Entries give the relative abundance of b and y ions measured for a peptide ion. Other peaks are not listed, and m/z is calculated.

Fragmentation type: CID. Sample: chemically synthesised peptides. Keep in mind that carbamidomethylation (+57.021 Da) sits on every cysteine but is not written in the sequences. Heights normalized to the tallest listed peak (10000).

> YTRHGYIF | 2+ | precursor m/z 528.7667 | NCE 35
166.086 = 700 "y1"
265.118 = 800 "b2"
279.170 = 600 "y2"
389.685 = 2200 "b6++"
421.219 = 300 "b3"
442.234 = 200 "y3"
446.227 = 10000 "b7++"
447.235 = 1300 "y7++"
499.255 = 200 "y4"
558.278 = 200 "b4"
615.300 = 200 "b5"
636.314 = 200 "y5"
778.363 = 1400 "b6"
792.415 = 200 "y6"
891.447 = 400 "b7"
893.463 = 300 "y7"

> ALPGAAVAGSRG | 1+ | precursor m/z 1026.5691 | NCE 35
376.194 = 600 "y4"
410.240 = 400 "b5"
447.231 = 1000 "y5"
481.277 = 2200 "b6"
546.299 = 600 "y6"
580.345 = 2600 "b7"
617.337 = 1000 "y7"
651.382 = 1801 "b8"
688.374 = 1000 "y8"
708.404 = 1000 "b9"
745.395 = 600 "y9"
795.436 = 1000 "b10"
842.448 = 5601 "y10"
951.537 = 10000 "b11"
955.532 = 800 "y11"

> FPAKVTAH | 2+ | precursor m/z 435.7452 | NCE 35
156.077 = 1801 "y1"
227.114 = 300 "y2"
245.128 = 1000 "b2"
313.685 = 800 "y6++"
316.166 = 500 "b3"
328.162 = 500 "y3"
358.211 = 300 "b7++"
362.211 = 10000 "y7++"
427.230 = 2400 "y4"
444.261 = 200 "b4"
543.329 = 300 "b5"
555.325 = 900 "y5"
626.362 = 3101 "y6"
644.377 = 200 "b6"
715.414 = 2200 "b7"
723.415 = 700 "y7"

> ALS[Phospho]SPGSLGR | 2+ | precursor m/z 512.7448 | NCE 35
175.119 = 400 "y1"
185.128 = 2100 "b2"
232.140 = 1000 "y2"
293.669 = 700 "y6++"
337.185 = 300 "y7++"
345.224 = 1200 "y3"
352.127 = 1899 "b3"
420.684 = 300 "y8++"
432.257 = 800 "y4"
439.159 = 600 "b4"
477.226 = 900 "y9++"
489.278 = 1000 "y5"
586.331 = 10000 "y6"
593.233 = 100 "b6"
673.363 = 3799 "y7"
680.265 = 100 "b7"
793.349 = 200 "b8"
840.361 = 4600 "y8"
850.371 = 200 "b9"